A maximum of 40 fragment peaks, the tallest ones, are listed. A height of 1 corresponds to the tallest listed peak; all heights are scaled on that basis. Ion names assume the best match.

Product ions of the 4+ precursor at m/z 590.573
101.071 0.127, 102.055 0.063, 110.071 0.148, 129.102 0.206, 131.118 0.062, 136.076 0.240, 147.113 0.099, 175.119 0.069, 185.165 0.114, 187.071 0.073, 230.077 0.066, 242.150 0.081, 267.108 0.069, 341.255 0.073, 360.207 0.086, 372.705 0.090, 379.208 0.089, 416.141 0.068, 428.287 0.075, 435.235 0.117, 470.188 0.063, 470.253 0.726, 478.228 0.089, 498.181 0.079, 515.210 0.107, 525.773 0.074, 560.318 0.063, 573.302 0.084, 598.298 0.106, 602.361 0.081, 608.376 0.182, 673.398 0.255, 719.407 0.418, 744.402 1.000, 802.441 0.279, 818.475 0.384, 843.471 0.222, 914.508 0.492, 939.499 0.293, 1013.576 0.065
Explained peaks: y1 +K 147.113; y4 +HLY 560.318; y6 +PS 744.402; y6++ 372.705; y7 +V 843.471; y8 +A 914.508; y9 +V 1013.576; b3 +KIV 341.255; b4 +S 428.287; b6 +YQ 719.407; b6++ 360.207; b7 +V 818.475; y1-H2O 129.102; GE internal 187.071; DN internal 230.077; GEDN internal 416.141; PSHL internal 435.235; VSYQ internal 478.228; PSHLY internal 598.298; Q immonium 101.071; E immonium 102.055; H immonium 110.071; Y immonium 136.076
Best hit: KIVSYQVIGEDNVAVPSHLYK (prob. 99%)
Chemical formula: C108H171N27O32
Explained intensity: 62%
Bonds covered: 10 of 20
Protein match: Nuclease EXOG, mitochondrial (EXOG, Q9Y2C4)
Measured neutral mass: 2358.263 Da

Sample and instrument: The sample analysed here came from Homo sapiens. The enzyme used for digestion was trypsin. Instrument used: Q Exactive. Fragmentation used: HCD.